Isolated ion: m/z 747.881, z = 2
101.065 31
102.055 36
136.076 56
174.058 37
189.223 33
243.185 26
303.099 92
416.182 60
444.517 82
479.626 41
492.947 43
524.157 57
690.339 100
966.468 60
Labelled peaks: 690.339 -> y6 | 174.058 -> b1 | 303.099 -> b2 | 416.182 -> b3 | 102.055 -> imm(E) | 136.076 -> imm(Y)
Putative peptide: (ac)-MEILYLGEESLR
Match confidence: 0.90
Chemical formula: C66H107N15O22S; Intensity explained: 51%; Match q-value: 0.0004; Neutral mass: 1493.747 Da

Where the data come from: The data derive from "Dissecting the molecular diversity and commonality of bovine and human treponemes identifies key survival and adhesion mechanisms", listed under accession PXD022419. Sample conditions: material: cell pellet. Cleaved with trypsin. Acquisition instrument: Q Exactive.